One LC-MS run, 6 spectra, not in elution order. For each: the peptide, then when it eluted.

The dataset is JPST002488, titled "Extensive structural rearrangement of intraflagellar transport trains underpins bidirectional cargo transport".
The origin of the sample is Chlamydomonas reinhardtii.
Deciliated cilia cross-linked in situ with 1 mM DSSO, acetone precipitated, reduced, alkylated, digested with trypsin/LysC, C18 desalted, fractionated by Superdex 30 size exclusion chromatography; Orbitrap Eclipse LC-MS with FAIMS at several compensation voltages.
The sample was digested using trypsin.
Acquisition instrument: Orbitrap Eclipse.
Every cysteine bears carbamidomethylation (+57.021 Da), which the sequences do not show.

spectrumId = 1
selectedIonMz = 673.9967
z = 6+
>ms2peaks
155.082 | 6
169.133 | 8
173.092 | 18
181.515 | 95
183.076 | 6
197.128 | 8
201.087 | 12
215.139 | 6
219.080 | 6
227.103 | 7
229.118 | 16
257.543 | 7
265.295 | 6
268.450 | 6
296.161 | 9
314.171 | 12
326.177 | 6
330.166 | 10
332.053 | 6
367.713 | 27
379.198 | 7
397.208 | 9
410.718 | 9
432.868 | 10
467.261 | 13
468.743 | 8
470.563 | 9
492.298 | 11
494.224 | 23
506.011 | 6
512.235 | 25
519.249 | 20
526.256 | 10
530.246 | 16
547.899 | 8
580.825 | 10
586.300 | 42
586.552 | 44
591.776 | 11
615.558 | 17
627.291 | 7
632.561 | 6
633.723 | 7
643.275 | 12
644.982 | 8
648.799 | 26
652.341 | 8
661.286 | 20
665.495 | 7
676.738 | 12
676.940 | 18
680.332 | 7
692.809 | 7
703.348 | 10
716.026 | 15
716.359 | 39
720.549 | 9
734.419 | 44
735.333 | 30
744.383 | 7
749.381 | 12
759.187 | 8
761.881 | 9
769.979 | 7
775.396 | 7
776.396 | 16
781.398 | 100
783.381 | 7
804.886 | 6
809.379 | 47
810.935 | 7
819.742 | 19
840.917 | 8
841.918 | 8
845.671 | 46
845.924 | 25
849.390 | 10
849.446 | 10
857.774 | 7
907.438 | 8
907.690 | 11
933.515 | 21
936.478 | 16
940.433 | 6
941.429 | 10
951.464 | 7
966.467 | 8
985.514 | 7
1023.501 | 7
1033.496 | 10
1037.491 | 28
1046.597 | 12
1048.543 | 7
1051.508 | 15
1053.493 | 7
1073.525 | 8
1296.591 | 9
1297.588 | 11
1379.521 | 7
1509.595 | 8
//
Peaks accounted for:
a2: 173.092
b2-H2O: 183.076
b2: 201.087
b3-H2O: 296.161
b3: 314.171
int. LTD: 330.166
y7 2+: 367.713
b4-H2O: 397.208
y12 3+: 432.868
y9 2+: 468.743
y13 3+: 470.563
b5-H2O: 512.235
y10 2+: 526.256
b5: 530.246
y11 2+: 591.776
b6-H2O: 643.275
y12 2+: 648.799
b6: 661.286
int. PPRAEE: 680.332
y20 3+: 716.026
y7: 734.419
b13 2+: 735.333
y14 2+: 761.881
y22 3+: 781.398
y23 3+: 819.742
y16 2+: 840.917
b15 2+: 849.390
y8: 849.446
y9: 936.478
y18 2+: 966.467
y10-H2O: 1033.496
y10: 1051.508
y20 2+: 1073.525
y12: 1296.591
y12 isotope: 1297.588
Potential peptides:
1) EALTDMPPRAEEELDPVTLHNSALINMDSDPTGGFKK - secure
Elution time: 35.0 minutes

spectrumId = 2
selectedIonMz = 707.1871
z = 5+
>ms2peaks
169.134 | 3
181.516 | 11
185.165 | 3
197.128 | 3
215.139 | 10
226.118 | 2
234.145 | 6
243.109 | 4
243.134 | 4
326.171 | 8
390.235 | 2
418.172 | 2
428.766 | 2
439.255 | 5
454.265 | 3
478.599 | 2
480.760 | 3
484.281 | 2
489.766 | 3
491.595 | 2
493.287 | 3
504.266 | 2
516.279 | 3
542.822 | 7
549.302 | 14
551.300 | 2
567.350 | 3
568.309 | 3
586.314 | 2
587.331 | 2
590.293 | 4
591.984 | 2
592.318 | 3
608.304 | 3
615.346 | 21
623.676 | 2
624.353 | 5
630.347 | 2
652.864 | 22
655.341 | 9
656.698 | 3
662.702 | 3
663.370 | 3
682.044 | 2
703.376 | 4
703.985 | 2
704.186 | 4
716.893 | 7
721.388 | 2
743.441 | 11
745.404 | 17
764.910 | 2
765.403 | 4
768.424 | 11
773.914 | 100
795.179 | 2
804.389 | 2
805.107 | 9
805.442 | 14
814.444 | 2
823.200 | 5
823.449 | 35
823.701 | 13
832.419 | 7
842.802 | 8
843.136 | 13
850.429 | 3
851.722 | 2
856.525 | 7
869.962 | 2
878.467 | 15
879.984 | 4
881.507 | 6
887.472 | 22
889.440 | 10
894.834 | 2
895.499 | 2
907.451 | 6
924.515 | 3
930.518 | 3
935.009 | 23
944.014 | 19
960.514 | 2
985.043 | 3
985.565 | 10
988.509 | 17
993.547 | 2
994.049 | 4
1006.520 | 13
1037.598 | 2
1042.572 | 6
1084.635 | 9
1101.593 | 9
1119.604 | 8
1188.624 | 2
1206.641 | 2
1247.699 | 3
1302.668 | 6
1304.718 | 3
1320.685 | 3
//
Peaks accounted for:
int. PV-CO: 169.134
int. PV: 197.128
a2: 215.139
int. PQ: 226.118
y2: 234.145
int. GGQ: 243.109
b2: 243.134
int. PVE: 326.171
y4: 390.235
y8 2+: 428.766
int. PVEI: 439.255
int. KPVE: 454.265
y9-H2O 2+: 484.281
y9 2+: 493.287
y15 3+: 516.279
y10 2+: 542.822
y16 3+: 549.302
b10-H2O 2+: 551.300
b5-H2O: 590.293
b16 3+: 591.984
b16 3+ isotope: 592.318
b5: 608.304
y6: 615.346
y11 2+: 624.353
y12 2+: 652.864
b18 3+: 662.702
b6-H2O: 703.376
y13 2+: 716.893
b6: 721.388
y7: 743.441
y14 2+: 745.404
b14-NH3 2+: 764.910
y15-NH3 2+: 765.403
y15 2+: 773.914
y23 3+: 805.107
y23 3+ isotope: 805.442
b15-NH3 2+: 814.444
y16 2+: 823.449
b7-H2O: 832.419
y24 3+: 842.802
y24 3+ isotope: 843.136
b7: 850.429
y8: 856.525
b16-H2O 2+: 878.467
y17 2+: 879.984
b16 2+: 887.472
b8-H2O: 889.440
y26 3+: 894.834
b8: 907.451
b17-H2O 2+: 935.009
b17 2+: 944.014
b18-NH3 2+: 985.043
y9: 985.565
b9-H2O: 988.509
b18 2+: 993.547
y19 2+: 994.049
b9: 1006.520
y20 2+: 1042.572
y10: 1084.635
b10-H2O: 1101.593
b10: 1119.604
b11-H2O: 1188.624
b11: 1206.641
y11: 1247.699
b12-H2O: 1302.668
y12: 1304.718
b12: 1320.685
Potential peptides:
1) ELLDHLEGVLSNKPVEIVGGQGYVEIKPQGVSK - secure
Elution time: 40.0 minutes

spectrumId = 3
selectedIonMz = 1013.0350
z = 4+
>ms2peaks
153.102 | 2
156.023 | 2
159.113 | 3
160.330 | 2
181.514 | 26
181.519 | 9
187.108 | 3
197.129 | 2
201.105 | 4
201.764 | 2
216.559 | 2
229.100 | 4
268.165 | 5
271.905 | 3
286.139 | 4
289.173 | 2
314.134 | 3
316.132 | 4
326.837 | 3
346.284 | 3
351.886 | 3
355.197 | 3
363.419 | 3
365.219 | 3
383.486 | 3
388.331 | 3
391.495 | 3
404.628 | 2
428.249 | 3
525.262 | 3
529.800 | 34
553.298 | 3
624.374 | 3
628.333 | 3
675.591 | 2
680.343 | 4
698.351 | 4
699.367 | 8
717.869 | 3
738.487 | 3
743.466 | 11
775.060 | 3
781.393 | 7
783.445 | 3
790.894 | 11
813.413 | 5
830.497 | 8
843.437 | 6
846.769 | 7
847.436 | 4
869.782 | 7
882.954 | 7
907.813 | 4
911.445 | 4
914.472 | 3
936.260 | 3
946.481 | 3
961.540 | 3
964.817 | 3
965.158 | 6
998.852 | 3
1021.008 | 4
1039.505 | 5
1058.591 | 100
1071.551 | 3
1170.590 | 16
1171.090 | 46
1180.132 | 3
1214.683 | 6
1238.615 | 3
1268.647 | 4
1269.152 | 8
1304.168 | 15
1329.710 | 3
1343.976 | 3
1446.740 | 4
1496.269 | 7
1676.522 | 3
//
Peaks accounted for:
a2: 159.113
b2: 187.108
int. PV: 197.129
int. PM-CO: 201.105
int. PM: 229.100
int. PVA: 268.165
int. IDG: 286.139
int. SPE: 314.134
int. PMS: 316.132
int. PEK: 355.197
y10 2+: 529.800
int. PVAIDG: 553.298
b6: 628.333
b7: 699.367
y7: 743.466
b15 2+: 790.894
y8: 830.497
b16 2+: 847.436
b25 3+: 869.782
b17 2+: 882.954
b9: 911.445
y9: 961.540
b28 3+: 964.817
b28 3+ isotope: 965.158
b19 2+: 1021.008
b10: 1039.505
y10: 1058.591
b22 2+: 1170.590
y12: 1214.683
b24 2+: 1268.647
b24 2+ isotope: 1269.152
b25 2+: 1304.168
y13: 1329.710
b28 2+: 1446.740
b29 2+: 1496.269
Potential peptides:
1) SVSPEKAPDQPTTIEIAFEKGNPVAIDGVPMSPATILTK - secure
Elution time: 51.2 minutes

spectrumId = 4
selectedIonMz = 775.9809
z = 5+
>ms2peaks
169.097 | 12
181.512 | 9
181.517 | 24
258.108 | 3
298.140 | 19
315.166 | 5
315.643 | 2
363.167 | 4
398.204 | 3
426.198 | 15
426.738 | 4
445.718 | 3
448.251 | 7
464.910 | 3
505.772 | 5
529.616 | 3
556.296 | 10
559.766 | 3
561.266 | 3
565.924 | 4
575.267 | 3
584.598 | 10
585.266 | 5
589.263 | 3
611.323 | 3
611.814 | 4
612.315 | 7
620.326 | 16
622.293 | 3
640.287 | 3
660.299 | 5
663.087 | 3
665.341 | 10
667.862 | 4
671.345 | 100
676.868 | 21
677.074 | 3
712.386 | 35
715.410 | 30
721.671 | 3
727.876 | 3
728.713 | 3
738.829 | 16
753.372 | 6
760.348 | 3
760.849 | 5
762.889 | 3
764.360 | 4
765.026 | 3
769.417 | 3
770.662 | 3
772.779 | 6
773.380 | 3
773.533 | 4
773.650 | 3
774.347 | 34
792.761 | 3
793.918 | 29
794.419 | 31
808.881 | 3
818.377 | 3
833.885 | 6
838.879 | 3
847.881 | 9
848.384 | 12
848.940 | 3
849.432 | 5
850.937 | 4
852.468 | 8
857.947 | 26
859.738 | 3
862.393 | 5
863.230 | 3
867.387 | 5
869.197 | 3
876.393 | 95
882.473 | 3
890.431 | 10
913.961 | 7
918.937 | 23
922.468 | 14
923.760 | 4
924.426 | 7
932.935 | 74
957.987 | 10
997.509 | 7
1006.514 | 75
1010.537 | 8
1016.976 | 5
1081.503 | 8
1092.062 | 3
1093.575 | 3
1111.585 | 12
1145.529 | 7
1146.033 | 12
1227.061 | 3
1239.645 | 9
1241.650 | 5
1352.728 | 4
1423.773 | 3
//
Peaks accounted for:
int. PA: 169.097
int. EQ: 258.108
int. PAE: 298.140
int. QYA: 363.167
int. PAEQ: 426.198
y8 2+: 426.738
b8 2+: 445.718
y4: 448.251
y10 2+: 505.772
y15 3+: 529.616
y11 2+: 556.296
b10 2+: 559.766
b16 3+: 584.598
int. PAEQY: 589.263
y12-H2O 2+: 611.323
y12-NH3 2+: 611.814
y12-NH3 2+ isotope: 612.315
y12 2+: 620.326
b17 3+: 622.293
b6: 640.287
int. PAEQYA: 660.299
y13-H2O 2+: 667.862
y19 3+: 671.345
y13 2+: 676.868
y14 2+: 712.386
y7: 715.410
b13 2+: 738.829
b7: 753.372
b14 2+: 774.347
y15 2+: 793.918
y15 2+ isotope: 794.419
b22 3+: 818.377
b15-H2O 2+: 838.879
b15 2+: 847.881
b15 2+ isotope: 848.384
y16-H2O 2+: 848.940
y16-NH3 2+: 849.432
y8: 852.468
y16 2+: 857.947
b16-H2O 2+: 867.387
b16 2+: 876.393
b8: 890.431
y17-NH3 2+: 913.961
y17 2+: 922.468
b17-NH3 2+: 924.426
b17 2+: 932.935
y18 2+: 957.987
y19-H2O 2+: 997.509
y19 2+: 1006.514
y10: 1010.537
b19 2+: 1016.976
b20 2+: 1081.503
y11-H2O: 1093.575
y11: 1111.585
b21 2+: 1145.529
b21 2+ isotope: 1146.033
b22 2+: 1227.061
y12: 1239.645
y13: 1352.728
y14: 1423.773
Potential peptides:
1) MTGHNVLHPMGWDAFGLPAEQYAIQTGTHPAVTTAR - secure
Elution time: 32.8 minutes

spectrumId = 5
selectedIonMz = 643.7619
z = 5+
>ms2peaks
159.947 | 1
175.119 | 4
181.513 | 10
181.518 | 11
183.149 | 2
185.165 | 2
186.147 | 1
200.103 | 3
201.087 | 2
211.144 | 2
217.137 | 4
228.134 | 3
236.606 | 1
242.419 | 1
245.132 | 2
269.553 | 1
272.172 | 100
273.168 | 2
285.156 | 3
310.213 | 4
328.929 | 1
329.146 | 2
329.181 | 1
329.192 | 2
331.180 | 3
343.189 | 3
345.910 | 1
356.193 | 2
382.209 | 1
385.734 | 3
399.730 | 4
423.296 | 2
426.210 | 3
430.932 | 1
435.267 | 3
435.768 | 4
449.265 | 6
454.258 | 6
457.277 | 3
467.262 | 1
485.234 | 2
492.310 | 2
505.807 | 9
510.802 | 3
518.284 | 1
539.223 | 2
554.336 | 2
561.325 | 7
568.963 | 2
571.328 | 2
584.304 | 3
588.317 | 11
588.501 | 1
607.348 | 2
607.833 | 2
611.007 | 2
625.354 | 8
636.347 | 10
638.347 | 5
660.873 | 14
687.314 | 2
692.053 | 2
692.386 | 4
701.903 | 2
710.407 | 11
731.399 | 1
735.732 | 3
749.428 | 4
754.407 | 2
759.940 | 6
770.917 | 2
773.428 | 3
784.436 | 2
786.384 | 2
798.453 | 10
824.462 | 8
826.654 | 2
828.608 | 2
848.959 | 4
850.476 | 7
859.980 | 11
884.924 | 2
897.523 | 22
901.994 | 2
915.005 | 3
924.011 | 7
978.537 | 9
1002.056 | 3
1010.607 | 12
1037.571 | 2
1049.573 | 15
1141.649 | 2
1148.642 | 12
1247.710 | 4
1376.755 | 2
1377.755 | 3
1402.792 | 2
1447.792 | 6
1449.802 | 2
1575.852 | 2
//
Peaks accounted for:
y1: 175.119
int. LP-CO: 183.149
int. QA: 200.103
int. AE: 201.087
int. LP: 211.144
int. IM-CO: 217.137
int. VQ: 228.134
int. IM: 245.132
y2: 272.172
int. GVQ: 285.156
int. PLV: 310.213
int. QAE: 329.146
int. ASGL: 329.181
b3: 331.180
b7 2+: 343.189
int. AGVQ: 356.193
b8 2+: 399.730
int. LPLV: 423.296
int. PGRD: 426.210
b9 2+: 449.265
y8 2+: 454.258
b10 2+: 505.807
y9 2+: 510.802
int. PLVIM: 554.336
y10 2+: 561.325
b11 2+: 571.328
b6: 588.317
y11 2+: 625.354
int. PLPGRD: 636.347
y12 2+: 660.873
y20 3+: 692.053
y20 3+ isotope: 692.386
y13 2+: 710.407
y21 3+: 735.732
y14 2+: 759.940
y22 3+: 773.428
b16 2+: 784.436
b8: 798.453
y15 2+: 824.462
b17 2+: 848.959
y16 2+: 859.980
b9: 897.523
y17-H2O 2+: 915.005
y17 2+: 924.011
y19 2+: 1002.056
b10: 1010.607
y20 2+: 1037.571
b11: 1141.649
y13-NH3: 1402.792
Potential peptides:
1) MKASGLPLVIMAGVQAEVVAQTLPLPGRDPR - secure
Elution time: 67.1 minutes

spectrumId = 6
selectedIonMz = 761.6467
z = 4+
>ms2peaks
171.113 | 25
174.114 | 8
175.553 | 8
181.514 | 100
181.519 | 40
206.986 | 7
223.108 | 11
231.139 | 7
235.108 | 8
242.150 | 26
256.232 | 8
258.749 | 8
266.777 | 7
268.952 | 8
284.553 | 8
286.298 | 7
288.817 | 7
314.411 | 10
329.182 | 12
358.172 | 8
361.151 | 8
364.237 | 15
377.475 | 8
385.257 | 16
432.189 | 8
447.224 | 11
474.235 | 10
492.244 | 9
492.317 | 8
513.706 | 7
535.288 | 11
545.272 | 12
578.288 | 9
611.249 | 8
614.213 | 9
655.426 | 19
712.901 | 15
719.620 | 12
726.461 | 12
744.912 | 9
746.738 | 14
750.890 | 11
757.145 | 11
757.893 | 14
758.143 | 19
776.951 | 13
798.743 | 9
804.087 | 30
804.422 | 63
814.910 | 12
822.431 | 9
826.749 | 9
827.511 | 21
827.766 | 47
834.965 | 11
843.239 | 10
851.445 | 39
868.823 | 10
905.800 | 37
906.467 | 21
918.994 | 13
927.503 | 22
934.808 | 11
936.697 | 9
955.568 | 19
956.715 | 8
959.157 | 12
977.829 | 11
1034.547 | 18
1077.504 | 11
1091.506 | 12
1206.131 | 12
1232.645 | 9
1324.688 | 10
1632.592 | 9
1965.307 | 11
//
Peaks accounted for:
b2: 171.113
int. YA: 235.108
b3: 242.150
b4: 329.182
int. DKN: 358.172
y3: 385.257
b5-H2O: 474.235
b5: 492.244
b6-H2O: 545.272
y6: 655.426
y15 2+: 712.901
y7: 726.461
y22 3+: 746.738
prec-H2O 4+: 757.145
y16 2+: 776.951
y24 3+: 804.087
y24 3+ isotope: 804.422
y8: 827.511
y25 3+: 827.766
y26 3+: 851.445
y27 3+: 905.800
y18-NH3 2+: 918.994
y18 2+: 927.503
y28 3+: 934.808
y10: 955.568
y20 2+: 1034.547
b12: 1091.506
Potential peptides:
1) LGASYAAGDAVDVWDKNAGLNGATAAAKPLR - secure
Elution time: 23.2 minutes